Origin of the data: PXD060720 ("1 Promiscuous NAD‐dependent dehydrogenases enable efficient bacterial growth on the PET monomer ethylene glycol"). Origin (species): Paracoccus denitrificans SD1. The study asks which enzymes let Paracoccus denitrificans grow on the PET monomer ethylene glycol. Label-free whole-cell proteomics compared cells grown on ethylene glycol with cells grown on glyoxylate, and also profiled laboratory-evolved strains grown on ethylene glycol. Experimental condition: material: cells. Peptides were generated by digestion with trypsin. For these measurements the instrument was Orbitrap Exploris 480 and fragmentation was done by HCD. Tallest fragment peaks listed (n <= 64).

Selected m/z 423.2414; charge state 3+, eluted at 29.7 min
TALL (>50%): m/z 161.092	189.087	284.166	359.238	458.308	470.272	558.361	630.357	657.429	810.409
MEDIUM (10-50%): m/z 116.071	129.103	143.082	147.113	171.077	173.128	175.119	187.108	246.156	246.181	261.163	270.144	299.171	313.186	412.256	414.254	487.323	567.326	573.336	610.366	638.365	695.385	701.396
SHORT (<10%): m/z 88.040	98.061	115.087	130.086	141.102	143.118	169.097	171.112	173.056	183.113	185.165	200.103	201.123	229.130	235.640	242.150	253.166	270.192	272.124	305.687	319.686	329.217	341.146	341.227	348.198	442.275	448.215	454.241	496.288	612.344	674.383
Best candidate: LRAEPAGDVLAR
Assignment confidence: secure, 99%
Also possible: nothing close
Molecular formula: C54H94N18O17 | Monoisotopic mass: 1266.7044 Da | Error: -1.6 ppm | Explained intensity: 51% | Bond coverage: 10 of 11 | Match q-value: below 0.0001 | Protein's organism: Paracoccus denitrificans | Precursor neutral mass: 1266.702 Da
Ions assigned:
| m/z | ion |
|---|---|
| 470.272 | b4 |
| 359.238 | y3 |
| 630.357 | y6 |
| 284.166 | b5^2+ |
| 810.409 | b8 |
| 458.308 | y4 |
| 246.156 | y2 |
| 175.119 | y1 |
| 573.336 | y5 |
| 701.396 | y7 |
| 638.365 | b6 |
| 695.385 | b7 |
| 610.366 | a6 |
| 567.326 | b5 |
| 442.275 | a4 |
| 235.640 | b4^2+ |
| 229.130 | y2-17 |
| 341.146 | internal-PAGD |
| 319.686 | b6^2+ |
| 253.166 | b2-17 |
| 141.102 | internal-PA-28 |
| 454.241 | internal-RAEP |
| 348.198 | b7^2+ |
| 270.192 | b2 |
| 173.056 | internal-GD |
| 88.040 | immonium D |
| 272.124 | internal-GDV |
| 612.344 | y6-18 |
| 169.097 | internal-PA |
| 341.227 | b3 |